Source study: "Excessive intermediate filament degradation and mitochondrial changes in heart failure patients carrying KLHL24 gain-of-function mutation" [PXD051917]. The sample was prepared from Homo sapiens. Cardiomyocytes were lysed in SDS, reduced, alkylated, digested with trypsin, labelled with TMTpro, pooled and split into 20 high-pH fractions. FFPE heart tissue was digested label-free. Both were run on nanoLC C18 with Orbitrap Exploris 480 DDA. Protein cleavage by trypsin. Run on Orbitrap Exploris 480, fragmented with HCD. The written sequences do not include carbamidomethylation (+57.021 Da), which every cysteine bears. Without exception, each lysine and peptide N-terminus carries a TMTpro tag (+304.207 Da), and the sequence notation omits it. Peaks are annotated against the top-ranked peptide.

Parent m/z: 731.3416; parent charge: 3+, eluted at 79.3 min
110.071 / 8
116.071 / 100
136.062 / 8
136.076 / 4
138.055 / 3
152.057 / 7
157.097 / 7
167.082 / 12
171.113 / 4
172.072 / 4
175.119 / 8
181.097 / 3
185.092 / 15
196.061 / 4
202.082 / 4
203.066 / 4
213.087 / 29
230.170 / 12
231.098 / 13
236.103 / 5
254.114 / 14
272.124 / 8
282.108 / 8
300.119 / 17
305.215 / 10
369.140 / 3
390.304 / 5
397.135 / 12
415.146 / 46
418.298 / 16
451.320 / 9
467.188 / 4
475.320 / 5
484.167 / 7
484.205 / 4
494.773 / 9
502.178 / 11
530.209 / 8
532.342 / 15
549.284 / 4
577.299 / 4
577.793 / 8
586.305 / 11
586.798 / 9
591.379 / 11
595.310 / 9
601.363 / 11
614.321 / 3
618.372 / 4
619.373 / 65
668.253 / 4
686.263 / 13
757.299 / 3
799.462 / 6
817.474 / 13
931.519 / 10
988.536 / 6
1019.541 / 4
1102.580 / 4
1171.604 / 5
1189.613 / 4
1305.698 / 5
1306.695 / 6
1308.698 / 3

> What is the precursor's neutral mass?
Multiplying (m/z − 1.00728) by 3 gives a neutral mass of 2191.003 Da.

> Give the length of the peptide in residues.
A total of 20 residues.

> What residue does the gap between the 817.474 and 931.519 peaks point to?
The observed gap, 114.045, agrees with the residue mass of asparagine (N), 114.043.

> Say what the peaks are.
116.071: y1+ | 231.098: y2+ | 530.209: y5+ | 418.298: b1+ | 475.320: b2+ | 532.342: b3+ | 619.373: b4+ | 817.474: b6+ | 931.519: b7+ | 988.536: b8+ | 1102.580: b9+ | 1189.613: b10+ | 213.087: y2-H2O+ | 300.119: y3-H2O+ | 415.146: y4-H2O+ | 686.263: y7-H2O+ | 601.363: b4-H2O+ | 799.462: b6-H2O+ | 1171.604: b10-H2O+ | 390.304: a1+ | 591.379: a4+ | 157.097: internal SP-CO | 167.082: internal SP-H2O | 172.072: internal NG | 185.092: internal SP | 202.082: internal NS | 203.066: internal DS | 254.114: internal PSS-H2O | 272.124: internal PSS | 484.205: internal PSSPD | 305.215: tag ion

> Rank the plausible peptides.
LGGSPTNGNSMAPSSPDSDP, 0.99

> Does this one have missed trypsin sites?
None present.

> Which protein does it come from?
Diphosphoinositol polyphosphate phosphohydrolase 3-alpha (NUDT10, Q8NFP7), residues 145 to 164 (not unique: other genes encoding it, 1).